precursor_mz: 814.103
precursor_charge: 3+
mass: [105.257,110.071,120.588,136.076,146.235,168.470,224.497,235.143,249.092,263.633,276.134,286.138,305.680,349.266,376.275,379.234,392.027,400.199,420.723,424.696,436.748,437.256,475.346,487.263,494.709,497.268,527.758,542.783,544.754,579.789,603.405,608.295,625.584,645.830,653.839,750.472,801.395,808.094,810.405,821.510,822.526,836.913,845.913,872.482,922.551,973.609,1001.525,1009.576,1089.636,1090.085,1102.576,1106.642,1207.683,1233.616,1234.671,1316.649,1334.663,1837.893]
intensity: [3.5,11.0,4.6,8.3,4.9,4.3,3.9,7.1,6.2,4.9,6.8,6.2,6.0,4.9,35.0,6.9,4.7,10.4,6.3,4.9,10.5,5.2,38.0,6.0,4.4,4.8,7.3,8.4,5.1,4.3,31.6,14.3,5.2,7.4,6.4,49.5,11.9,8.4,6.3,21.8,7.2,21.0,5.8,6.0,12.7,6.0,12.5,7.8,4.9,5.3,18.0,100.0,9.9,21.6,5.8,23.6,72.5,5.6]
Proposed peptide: YVHK(tmt)DETMTPSTAFQVK(tmt) (almost certain, 99%)
Elemental formula: C104[13C]8H176N24[15N]2O32S
Calculated monoisotopic mass: 2439.2874 Da
Cleavages seen: 14 of 16
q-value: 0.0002
Protein match: Contactin-1 (Cntn1, P12960)
Protein positions: 769-785
Organism: Mus musculus
Neutral mass: 2439.287 Da
Assigned peaks:
mz,ion
110.071,H immonium
136.076,Y immonium
235.143,a2
276.134,internal FQ
286.138,internal TPS
376.275,y1
379.234,b4++
400.199,b3
436.748,b5++
475.346,y2
542.783,b7-H2O++
603.405,y3
750.472,y4
801.395,b12-H2O++
808.094,prec-H2O+++
810.405,b12++
821.510,y5
836.913,b13-H2O++
845.913,b13++
872.482,b5
922.551,y6
1001.525,b6
1009.576,y7
1102.576,b7
1106.642,y8
1207.683,y9
1233.616,b8
1316.649,b9-H2O
1334.663,b9
1837.893,b14

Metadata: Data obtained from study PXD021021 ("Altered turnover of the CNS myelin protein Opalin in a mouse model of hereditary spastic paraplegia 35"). Sample from Mus musculus. Recorded for this sample: material: brain myelin; mixed conditions: wild type and FA2H knockout at 6, 13 and 17 months. For digestion, trypsin was used. The instrument used was LTQ Orbitrap Velos. Multiply charged fragments may be listed at their singly charged m/z, since the data were charge-deconvoluted.